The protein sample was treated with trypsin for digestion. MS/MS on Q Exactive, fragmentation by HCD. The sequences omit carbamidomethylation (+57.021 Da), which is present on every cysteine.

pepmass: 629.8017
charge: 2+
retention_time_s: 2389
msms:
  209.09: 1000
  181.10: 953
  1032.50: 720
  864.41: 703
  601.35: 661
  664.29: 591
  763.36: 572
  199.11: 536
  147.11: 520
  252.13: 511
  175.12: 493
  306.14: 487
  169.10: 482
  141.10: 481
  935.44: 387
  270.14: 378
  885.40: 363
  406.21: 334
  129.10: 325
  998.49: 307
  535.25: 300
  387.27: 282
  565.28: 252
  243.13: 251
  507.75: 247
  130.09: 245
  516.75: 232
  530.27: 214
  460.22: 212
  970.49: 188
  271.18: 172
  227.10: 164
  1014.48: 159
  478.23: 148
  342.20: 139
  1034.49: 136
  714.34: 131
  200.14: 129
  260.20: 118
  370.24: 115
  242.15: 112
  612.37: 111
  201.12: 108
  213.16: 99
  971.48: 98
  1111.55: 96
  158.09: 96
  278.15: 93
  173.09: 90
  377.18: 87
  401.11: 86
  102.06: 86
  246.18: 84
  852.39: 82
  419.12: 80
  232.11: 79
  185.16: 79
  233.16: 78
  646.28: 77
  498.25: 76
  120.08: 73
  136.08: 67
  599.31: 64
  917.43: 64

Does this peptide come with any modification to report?
No, there is none to report.

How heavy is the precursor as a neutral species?
By the relation M = (m/z − 1.00728) × 2, M is 1257.589 Da.

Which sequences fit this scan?
EPPATVEECVK
P(correct): 0.99
Alternatives: none found

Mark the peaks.
102.06 a1 | 129.10 y1-H2O | 130.09 y1-NH3 | 141.10 int PA-CO | 147.11 y1 | 169.10 int PA | 173.09 int AT | 199.11 a2 | 201.12 int TV | 209.09 b2-H2O | 227.10 b2 | 246.18 y2 | 252.13 int PAT-H2O | 270.14 int PAT | 306.14 b3-H2O | 377.18 b4-H2O | 401.11 int EEC-H2O | 406.21 y3 | 419.12 int EEC | 478.23 b5-H2O | 498.25 int PATVE | 507.75 y9-H2O^2 | 516.75 y9^2 | 535.25 y4 | 565.28 y10^2 | 646.28 y5-H2O | 664.29 y5 | 763.36 y6 | 864.41 y7 | 917.43 y8-H2O | 935.44 y8 | 1014.48 y9-H2O | 1032.50 y9

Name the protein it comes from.
Proteasome subunit alpha type-4 (PRE6, P40303), residues 183 to 193.

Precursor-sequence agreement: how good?
Expected m/z 629.8028; deviation -1.8 ppm.

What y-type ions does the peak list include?
y1, y2, y3, y4, y5, y6, y7, y8, y9 and y10.

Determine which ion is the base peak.
The identity of the m/z 209.09 peak is b2-H2O: the first 2 residues (EP), charge 1+ after loss of water.